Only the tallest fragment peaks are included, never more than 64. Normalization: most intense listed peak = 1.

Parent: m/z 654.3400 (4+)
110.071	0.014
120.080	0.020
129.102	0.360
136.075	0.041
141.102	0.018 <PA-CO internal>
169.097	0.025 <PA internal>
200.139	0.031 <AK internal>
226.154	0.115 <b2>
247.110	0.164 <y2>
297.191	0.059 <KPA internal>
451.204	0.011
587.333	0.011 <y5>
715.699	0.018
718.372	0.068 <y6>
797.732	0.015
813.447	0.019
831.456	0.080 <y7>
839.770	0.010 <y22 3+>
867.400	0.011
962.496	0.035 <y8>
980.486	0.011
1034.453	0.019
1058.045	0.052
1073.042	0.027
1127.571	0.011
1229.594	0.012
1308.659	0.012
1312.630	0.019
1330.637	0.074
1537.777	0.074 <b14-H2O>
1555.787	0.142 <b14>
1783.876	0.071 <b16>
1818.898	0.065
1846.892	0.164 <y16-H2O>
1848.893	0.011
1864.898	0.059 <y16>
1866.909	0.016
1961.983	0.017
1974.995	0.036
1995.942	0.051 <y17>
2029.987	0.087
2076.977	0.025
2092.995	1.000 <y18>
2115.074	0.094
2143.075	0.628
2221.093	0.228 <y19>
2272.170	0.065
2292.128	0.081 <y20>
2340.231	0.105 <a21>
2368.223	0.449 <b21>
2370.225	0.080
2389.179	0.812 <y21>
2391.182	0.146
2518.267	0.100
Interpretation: PKPAKPMSQMRMATPMLMRALPM
Probability: 99%
PTMs: none; Matched intensity: 65%; Bond coverage: 13 of 22; Precursor neutral mass: 2613.331 Da; Order not shown by the fragments: S8-T14, R19-L21, P22-M23

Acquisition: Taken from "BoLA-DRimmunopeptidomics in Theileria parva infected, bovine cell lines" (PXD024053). Biological source: Bos taurus. Enzyme: none (no digestion step).